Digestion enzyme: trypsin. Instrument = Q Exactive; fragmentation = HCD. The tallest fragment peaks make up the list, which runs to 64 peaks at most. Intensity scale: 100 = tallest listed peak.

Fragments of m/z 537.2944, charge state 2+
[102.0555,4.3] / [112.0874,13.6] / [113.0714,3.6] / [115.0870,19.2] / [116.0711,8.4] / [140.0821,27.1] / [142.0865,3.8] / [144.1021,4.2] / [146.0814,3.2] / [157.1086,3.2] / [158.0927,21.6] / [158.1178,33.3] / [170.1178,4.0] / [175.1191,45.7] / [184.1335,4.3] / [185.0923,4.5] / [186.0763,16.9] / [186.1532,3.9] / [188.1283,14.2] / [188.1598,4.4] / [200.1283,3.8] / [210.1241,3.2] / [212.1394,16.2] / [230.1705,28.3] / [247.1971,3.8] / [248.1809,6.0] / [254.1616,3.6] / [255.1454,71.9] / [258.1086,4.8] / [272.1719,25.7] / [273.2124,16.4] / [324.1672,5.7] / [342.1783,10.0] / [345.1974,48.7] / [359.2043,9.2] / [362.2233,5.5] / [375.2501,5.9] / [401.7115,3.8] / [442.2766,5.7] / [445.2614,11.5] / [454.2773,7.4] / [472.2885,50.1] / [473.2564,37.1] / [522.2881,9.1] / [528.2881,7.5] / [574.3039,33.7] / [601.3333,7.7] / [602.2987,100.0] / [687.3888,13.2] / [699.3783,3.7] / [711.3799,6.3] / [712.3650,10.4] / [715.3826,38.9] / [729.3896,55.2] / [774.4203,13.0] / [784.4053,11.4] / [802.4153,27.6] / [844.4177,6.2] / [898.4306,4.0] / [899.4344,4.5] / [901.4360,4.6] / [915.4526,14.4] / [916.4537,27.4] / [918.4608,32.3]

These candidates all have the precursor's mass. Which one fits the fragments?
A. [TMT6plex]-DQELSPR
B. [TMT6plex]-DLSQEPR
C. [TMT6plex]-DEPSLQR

It is A, [TMT6plex]-DQELSPR. Number of matched b and y ions: 11 for A, 5 for B and 3 for C.

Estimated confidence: confident
Peak identities:
m/z 102.0555: imm E
m/z 112.0874: imm R-17
m/z 157.1086: y1-18
m/z 158.0927: y1-17
m/z 175.1191: y1
m/z 185.0923: internal SP
m/z 230.1705: whole tag
m/z 254.1616: y2-18
m/z 255.1454: y2-17
m/z 258.1086: internal QE
m/z 272.1719: y2
m/z 342.1783: y3-17
m/z 345.1974: b1
m/z 359.2043: y3
m/z 445.2614: a2
m/z 454.2773: y4-18
m/z 472.2885: y4
m/z 473.2564: b2
m/z 528.2881: precursor-18^2+
m/z 574.3039: a3
m/z 601.3333: y5
m/z 602.2987: b3
m/z 687.3888: a4
m/z 711.3799: y6-18
m/z 712.3650: y6-17
m/z 715.3826: b4
m/z 729.3896: y6
m/z 774.4203: a5
m/z 784.4053: b5-18
m/z 802.4153: b5